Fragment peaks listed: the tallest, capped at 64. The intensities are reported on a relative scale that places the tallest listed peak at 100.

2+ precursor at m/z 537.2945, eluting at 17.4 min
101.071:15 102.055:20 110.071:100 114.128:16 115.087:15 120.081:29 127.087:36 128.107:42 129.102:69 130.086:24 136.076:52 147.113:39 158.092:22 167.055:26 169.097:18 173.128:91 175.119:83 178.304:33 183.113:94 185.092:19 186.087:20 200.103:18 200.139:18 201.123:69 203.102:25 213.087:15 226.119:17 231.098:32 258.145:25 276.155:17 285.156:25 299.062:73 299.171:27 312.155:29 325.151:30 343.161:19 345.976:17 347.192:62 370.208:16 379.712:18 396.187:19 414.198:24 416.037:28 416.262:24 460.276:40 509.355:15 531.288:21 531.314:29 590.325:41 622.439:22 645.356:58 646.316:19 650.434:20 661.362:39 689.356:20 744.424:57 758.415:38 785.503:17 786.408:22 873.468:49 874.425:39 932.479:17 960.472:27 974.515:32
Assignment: VTEVNALAEK (prob. 99%)
Explained intensity: 44%
Interpreted peaks: {"immonium E": 102.06, "y1-H2O": 129.10, "y1-NH3": 130.09, "y1": 147.11, "a2": 173.13, "b2-H2O": 183.11, "b2": 201.12, "y2-H2O": 258.15, "y2": 276.16, "int(VNA)": 285.16, "int(NAL)": 299.17, "b3-H2O": 312.16, "int(EVN-H2O)": 325.15, "int(EVN)": 343.16, "y3": 347.19, "int(NALA)": 370.21, "int(EVNA)": 414.20, "y4": 460.28, "y5": 531.31, "y6": 645.36, "y7": 744.42, "y8": 873.47, "y9": 974.52}

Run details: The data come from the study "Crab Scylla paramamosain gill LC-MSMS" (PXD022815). This sample is of Scylla paramamosain origin. Proteolysis: trypsin. MS/MS on Orbitrap Fusion Lumos, fragmentation by HCD.